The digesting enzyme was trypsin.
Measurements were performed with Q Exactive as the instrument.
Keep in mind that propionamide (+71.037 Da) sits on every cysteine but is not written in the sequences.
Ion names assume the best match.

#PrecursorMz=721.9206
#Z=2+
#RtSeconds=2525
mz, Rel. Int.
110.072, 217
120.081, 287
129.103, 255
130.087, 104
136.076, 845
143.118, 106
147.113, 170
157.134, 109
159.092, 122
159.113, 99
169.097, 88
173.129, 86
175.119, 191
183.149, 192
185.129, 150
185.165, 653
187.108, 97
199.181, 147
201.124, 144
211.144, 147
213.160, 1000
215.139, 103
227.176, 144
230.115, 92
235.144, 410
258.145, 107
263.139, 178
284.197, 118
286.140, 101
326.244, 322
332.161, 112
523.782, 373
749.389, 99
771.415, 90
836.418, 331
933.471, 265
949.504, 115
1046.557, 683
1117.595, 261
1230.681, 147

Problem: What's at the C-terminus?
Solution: Lysine (K).

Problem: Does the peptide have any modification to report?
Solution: No, none.

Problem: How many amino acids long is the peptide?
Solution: It has 13 residues.

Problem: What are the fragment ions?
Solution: 147.113 is y1+; 749.389 is y6+; 836.418 is y7+; 949.504 is y8+; 1046.557 is y9+; 523.782 is y9++; 1117.595 is y10+; 1230.681 is y11+; 213.160 is b2+; 326.244 is b3+; 129.103 is y1-H2O+; 130.087 is y1-NH3+; 258.145 is y2-H2O+; 185.165 is a2+; 157.134 is int. IA-CO; 169.097 is int. AP; 173.129 is int. LS-CO; 183.149 is int. PL-CO; 185.129 is int. IA; 201.124 is int. LS; 211.144 is int. PL; 284.197 is int. VIA

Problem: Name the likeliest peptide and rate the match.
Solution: LVIAPLSCSLVEK 0.99